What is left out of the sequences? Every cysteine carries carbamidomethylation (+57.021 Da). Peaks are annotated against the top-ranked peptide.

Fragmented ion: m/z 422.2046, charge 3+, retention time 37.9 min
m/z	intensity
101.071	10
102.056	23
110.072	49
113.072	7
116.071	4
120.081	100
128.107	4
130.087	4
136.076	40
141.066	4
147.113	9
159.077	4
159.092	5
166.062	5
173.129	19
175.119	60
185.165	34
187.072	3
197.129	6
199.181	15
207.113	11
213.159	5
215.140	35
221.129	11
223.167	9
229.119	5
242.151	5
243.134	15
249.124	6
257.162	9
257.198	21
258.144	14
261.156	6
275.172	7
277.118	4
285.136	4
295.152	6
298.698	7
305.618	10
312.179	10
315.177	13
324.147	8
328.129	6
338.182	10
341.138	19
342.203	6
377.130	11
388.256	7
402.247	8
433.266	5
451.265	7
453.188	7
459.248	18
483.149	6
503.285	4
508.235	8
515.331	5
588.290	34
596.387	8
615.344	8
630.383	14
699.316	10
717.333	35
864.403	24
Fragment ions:
  175.119 y1
  312.179 y2
  459.248 y3
  588.290 y4
  717.333 y5
  864.403 y6
  243.134 b2
  295.152 y2-NH3
  699.316 y5-H2O
  215.140 a2
  141.066 internal GT-H2O
  159.077 internal GT
  187.072 internal EG
  221.129 internal TF-CO
  249.124 internal TF
  277.118 internal FE
  285.136 internal FH
  102.056 E immonium
  110.072 H immonium
  120.081 F immonium
Proposed sequence: LEGTFEEFHR
Match probability: 99%
Close rivals: nothing close
PTMs: none; Error: +2.8 ppm; Explained intensity: 52%; Backbone bonds with an ion: 7 of 9; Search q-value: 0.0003; Source protein: Nuclease SbcCD subunit D (sbcD, A0AAE6M5Y0); Location: 278-287; Residues whose order the peaks leave open: L1-E2, G3-T4

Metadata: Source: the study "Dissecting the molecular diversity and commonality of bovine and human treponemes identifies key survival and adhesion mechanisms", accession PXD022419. Sample details: material: cell pellet. Cleavage enzyme: trypsin. The data come from Q Exactive.